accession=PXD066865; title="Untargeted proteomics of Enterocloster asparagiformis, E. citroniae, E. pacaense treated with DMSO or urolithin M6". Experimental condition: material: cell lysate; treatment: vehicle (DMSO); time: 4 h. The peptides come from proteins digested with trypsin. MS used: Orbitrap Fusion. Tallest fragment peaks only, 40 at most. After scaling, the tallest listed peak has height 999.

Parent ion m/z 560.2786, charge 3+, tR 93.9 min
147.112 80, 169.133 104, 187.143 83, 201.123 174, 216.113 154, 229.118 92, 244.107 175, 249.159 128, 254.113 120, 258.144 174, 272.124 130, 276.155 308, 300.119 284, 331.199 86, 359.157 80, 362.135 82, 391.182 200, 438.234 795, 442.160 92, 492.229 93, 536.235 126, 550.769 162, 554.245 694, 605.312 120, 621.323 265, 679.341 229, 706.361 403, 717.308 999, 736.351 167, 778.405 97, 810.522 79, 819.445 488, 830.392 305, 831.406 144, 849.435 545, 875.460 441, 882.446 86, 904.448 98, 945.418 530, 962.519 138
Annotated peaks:
147.11,y1 +K
276.16,y2 +E
391.18,y3 +D
554.25,y4 +Y
717.31,y5 +Y
359.16,y5++
830.39,y6 +L
945.42,y7 +D
621.32,b5
849.44,b7 +LD
962.52,b8 +L
258.14,y2-H2O
536.24,y4-H2O
201.12,int LD-CO
229.12,int LD
442.16,int YYD
Candidate: IKDTYLDLYYDEK, probability 99%
Molecular formula: C78H115N15O26; Share of listed intensity explained: 50%; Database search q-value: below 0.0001; Order not shown by the fragments: I1-Y5